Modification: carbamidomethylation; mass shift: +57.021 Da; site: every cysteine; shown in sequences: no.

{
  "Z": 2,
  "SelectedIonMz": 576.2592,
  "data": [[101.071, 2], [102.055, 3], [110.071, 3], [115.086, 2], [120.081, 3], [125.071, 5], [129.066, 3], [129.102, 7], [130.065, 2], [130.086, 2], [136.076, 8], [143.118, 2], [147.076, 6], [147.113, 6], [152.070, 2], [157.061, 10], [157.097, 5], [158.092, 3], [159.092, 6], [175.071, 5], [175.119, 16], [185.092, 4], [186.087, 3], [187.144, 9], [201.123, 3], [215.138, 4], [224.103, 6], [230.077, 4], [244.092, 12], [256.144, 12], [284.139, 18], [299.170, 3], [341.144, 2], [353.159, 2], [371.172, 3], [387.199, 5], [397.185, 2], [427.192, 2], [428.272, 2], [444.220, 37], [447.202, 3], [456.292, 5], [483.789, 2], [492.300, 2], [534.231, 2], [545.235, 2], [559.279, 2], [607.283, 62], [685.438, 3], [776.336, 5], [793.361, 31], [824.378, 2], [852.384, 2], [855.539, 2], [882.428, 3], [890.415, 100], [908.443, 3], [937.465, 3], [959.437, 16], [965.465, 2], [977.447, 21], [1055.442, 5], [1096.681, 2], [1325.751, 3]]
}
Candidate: SSSPWYGPDR
How sure: 99%
PTMs: none
Theoretical neutral mass: 1150.5043 Da
Bonds covered: 7 of 9
Peak labels: y7 890.415; y5 607.283; y4 444.220; y6 793.361; y8 977.447; int. PW 284.139; y1 175.119; y8-H2O 959.437; b3-H2O 244.092; int. PW-CO 256.144; b2-H2O 157.061; immonium Y 136.076; immonium W 159.092; a2 147.076; int. SP-CO 157.097; y3 387.199; b2 175.071; y6-NH3 776.336; int. SP 185.092; y1-NH3 158.092; int. PWY 447.202; int. SPW 371.172; y6++ 397.185; y4-NH3 427.192; int. SPWY 534.231; int. SPW-H2O 353.159; b5 545.235; b4-H2O 341.144

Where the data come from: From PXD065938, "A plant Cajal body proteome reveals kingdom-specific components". The biological source of the sample is Nicotiana benthamiana. Recorded for this sample: material: leaf nuclear fractions and isolated Cajal bodies; extract: fluorescence-activated sorted nuclei and particles, crosslink reversed; method: label-free, Orbitrap Exploris 480, top20 HCD; pooled peak list. Protease for the digest: trypsin. Multiply charged fragments may be listed at their singly charged m/z, since the data were charge-deconvoluted.